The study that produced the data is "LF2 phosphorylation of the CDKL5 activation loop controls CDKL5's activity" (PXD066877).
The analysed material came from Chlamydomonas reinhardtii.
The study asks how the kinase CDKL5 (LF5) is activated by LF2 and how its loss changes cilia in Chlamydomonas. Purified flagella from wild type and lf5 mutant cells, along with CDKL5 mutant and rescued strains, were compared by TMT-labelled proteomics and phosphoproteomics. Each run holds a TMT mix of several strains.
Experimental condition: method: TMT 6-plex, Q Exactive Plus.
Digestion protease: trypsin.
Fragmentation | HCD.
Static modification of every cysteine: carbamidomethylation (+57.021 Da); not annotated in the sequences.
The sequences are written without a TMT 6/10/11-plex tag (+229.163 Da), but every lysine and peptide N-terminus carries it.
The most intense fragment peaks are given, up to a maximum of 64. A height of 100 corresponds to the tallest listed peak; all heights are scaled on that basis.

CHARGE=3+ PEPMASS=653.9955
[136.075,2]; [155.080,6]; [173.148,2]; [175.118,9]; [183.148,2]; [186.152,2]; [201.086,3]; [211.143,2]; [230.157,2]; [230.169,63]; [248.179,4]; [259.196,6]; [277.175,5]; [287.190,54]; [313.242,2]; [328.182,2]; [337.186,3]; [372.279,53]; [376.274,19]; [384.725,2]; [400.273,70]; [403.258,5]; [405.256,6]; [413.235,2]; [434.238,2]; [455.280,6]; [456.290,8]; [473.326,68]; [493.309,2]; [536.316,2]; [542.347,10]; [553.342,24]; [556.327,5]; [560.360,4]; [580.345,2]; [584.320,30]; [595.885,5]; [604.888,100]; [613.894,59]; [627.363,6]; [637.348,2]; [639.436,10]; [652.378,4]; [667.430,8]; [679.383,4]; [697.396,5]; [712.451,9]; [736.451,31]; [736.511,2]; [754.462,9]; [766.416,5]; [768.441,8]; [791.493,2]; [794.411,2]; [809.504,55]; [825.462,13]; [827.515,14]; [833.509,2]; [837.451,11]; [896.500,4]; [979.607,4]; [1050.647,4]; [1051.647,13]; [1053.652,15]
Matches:
- GPAEALGAEAS(ph)GSPPLAR (0.80)
- GPAEALGAEASGS(ph)PPLAR (0.20)
Same sequence; the site is what is uncertain.
Source protein: AAA+ ATPase domain-containing protein (CHLRE_06g265950v5, A0A2K3DN16)
Protein positions: 2455-2472
Precursor neutral mass: 1958.965 Da
Fragment assignments, taking the likeliest candidate:
ion	m/z
whole tag	230.17
b1	287.19
b4	584.32
y5	553.34
b7	825.46
y9-H3PO4	837.45
y1	175.12
y4	456.29
b6	768.44
b3	455.28
a1	259.20
y7	697.40
y5++	277.18
a4	556.33
y8-H3PO4	766.42
y7-H2O	679.38
b8	896.50
b5-H2O	637.35
y5-NH3	536.32